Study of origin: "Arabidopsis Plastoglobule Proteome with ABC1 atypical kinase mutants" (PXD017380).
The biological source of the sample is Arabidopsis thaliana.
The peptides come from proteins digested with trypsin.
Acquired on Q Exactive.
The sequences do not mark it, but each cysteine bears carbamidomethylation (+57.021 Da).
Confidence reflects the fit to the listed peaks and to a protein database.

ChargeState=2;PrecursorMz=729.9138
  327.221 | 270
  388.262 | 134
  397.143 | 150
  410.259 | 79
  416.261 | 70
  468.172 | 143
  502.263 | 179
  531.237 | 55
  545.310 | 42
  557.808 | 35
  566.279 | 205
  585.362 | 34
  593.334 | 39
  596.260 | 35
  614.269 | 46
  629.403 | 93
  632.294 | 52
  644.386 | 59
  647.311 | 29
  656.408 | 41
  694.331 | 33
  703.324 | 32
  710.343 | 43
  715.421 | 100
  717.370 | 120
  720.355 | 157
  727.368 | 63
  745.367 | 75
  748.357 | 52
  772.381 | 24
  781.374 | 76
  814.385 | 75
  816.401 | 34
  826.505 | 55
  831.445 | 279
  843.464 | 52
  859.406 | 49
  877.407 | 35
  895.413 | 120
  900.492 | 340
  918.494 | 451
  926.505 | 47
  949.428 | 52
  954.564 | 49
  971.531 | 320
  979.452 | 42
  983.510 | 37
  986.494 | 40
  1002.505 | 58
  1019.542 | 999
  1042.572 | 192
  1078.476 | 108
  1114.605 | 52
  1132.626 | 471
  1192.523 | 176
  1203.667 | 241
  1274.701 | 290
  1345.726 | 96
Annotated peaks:
y3 388.262
y5 629.403
y8 918.494
y9 1019.542
y10 1132.626
y11 1203.667
y12 1274.701
y13 1345.726
y8-18 900.492
y9-17 1002.505
y10-18 1114.605
y10-18^2 557.808
y11-18^2 593.334
Leading candidate: IAAALTSSDQLLQK, probability 99%
Molecular formula: C63H111N17O22 | Calculated monoisotopic mass: 1457.8090 Da | Intensity explained: 45% | Bond coverage: 8 of 13 | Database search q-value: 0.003 | Measured neutral mass: 1457.813 Da | Termini: one end was not made by the enzyme | Order not shown by the fragments: S7-D9, Q10-L11, L12-K14